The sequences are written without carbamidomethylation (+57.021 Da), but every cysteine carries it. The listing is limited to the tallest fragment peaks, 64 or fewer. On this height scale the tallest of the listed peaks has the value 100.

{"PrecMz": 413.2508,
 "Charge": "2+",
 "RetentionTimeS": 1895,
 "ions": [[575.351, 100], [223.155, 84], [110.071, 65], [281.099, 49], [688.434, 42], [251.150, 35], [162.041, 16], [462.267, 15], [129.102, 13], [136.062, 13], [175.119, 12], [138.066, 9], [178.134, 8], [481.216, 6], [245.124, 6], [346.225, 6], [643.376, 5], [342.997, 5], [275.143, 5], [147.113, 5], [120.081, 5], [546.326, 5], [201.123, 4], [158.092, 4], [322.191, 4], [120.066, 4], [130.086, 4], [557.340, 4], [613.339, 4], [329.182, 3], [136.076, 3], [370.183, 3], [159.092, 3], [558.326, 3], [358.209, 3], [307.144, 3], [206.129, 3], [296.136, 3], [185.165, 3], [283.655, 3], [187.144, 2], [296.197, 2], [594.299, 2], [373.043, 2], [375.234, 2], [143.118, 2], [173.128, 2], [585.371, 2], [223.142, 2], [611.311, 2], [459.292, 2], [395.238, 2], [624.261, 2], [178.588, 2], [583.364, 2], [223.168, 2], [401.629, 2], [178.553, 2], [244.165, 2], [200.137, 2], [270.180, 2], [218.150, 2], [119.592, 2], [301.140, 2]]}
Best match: HILSLSR [99%]
Chemical formula: C36H64N12O10 | Calculated mass: 824.4868 Da | Mass error: +0.3 ppm | Backbone bonds with an ion: 5 of 6 | Protein's organism: Phaffia rhodozyma | Residues the ladder does not order: L5-S6
Annotated peaks:
mz,ion
175.119,y1
375.234,y3
462.267,y4
575.351,y5
688.434,y6
251.150,b2
158.092,y1-NH3
245.124,y2-NH3
358.209,y3-NH3
557.340,y5-H2O
558.326,y5-NH3
346.225,b3-H2O
223.155,a2
173.128,internal-LS-CO
201.123,internal-LS
110.071,imm H

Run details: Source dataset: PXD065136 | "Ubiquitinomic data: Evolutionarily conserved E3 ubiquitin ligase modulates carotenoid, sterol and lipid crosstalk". Organism: Phaffia rhodozyma. Sample details: strain: CBS 6938; genotype: wild type; material: cells; time: 12 h culture; extract: K-ε-GG ubiquitin remnant peptide enrichment. Proteins were cut into peptides with trypsin. The mass spectrometer used was Q Exactive HF-X, with HCD as the fragmentation method.